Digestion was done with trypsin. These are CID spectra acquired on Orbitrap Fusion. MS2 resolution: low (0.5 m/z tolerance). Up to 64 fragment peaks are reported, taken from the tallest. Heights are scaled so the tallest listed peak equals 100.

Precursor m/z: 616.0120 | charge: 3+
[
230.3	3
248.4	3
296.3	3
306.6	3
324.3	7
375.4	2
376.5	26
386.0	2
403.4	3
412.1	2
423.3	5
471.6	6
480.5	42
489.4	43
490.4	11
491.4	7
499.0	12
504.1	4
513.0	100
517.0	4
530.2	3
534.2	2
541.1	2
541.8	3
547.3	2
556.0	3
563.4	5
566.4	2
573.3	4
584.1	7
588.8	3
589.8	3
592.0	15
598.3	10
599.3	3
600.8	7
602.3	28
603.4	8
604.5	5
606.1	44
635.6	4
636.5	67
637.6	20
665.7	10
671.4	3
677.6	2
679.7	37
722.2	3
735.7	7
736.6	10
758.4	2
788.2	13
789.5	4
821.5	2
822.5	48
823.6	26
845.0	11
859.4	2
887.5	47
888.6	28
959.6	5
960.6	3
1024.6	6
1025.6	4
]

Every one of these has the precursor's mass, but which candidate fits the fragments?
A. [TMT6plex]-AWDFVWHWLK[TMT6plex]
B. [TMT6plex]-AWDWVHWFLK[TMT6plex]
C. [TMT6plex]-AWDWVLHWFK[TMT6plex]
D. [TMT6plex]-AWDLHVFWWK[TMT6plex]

Best fit: B
Matches among the b and y ions: 5 for A, 16 for B, 9 for C and 4 for D.

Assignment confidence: 0.99
Peak labels: 480.5: y5++ | 489.4: y2 | 490.4: y2 13C | 513.0: b6++ | 602.3: b3 | 603.4: b3 13C | 606.1: b7++ | 636.5: y3 | 637.6: y3 13C | 679.7: b8++ | 822.5: y4 | 823.6: y4 13C | 887.5: b5 | 888.6: b5 13C | 959.6: y5 | 960.6: y5 13C | 1024.6: b6 | 1025.6: b6 13C